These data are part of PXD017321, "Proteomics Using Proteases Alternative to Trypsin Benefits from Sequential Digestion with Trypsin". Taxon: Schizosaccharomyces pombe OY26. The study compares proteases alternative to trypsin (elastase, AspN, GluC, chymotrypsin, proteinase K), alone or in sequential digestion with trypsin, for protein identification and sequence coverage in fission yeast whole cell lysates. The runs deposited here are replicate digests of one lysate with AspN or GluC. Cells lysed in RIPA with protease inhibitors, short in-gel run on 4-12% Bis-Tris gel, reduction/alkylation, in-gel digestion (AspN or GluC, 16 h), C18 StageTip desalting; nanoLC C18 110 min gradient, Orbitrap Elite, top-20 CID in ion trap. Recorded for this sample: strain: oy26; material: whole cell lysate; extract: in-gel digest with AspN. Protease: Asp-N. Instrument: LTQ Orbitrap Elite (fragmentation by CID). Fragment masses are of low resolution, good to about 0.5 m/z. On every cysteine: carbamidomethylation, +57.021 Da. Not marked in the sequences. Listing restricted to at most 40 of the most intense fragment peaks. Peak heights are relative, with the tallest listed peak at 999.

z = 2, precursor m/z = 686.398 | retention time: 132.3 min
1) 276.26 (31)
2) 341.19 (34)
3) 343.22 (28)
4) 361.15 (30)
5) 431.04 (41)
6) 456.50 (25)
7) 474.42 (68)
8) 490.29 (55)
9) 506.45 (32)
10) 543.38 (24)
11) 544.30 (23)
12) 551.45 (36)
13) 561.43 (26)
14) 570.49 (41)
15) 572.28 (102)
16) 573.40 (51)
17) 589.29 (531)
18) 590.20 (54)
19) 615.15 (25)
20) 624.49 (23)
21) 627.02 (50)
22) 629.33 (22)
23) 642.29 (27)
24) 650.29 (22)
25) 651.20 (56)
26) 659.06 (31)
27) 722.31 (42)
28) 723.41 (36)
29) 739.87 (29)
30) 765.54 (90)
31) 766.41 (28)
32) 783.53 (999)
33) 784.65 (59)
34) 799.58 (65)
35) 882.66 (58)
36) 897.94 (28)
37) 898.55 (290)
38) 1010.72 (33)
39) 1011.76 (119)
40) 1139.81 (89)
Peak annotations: {"y_3 +QLT": 361.15, "y_4 +I": 474.42, "y_7 +PLV": 783.53, "y_8 +V": 882.66, "y_9 +Q": 1010.72, "b_4": 490.29, "b_5 +V": 589.29, "b_7 +PL": 799.58, "b_8 +V": 898.55, "b_9 +I": 1011.76, "b_10 +Q": 1139.81, "y_3-H2O": 343.22, "y_4-H2O": 456.50, "y_7-H2O": 765.54, "b_5-NH3": 572.28, "a_5": 561.43, "b_5 isotope": 590.20, "y_7-H2O isotope": 766.41, "y_7 isotope": 784.65}
Top candidate: DVFQVPLVIQLT
How sure: firm, 99%
PTMs: none
Molecular formula: C65H106N14O18
Matched intensity: 80%
Bonds covered: 7 of 11
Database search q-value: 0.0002
Protein: Tryptophan--tRNA ligase, cytoplasmic (wrs1, Q09692)
Position in protein: 112-123
Protein's organism: Schizosaccharomyces pombe
Precursor neutral mass: 1370.781 Da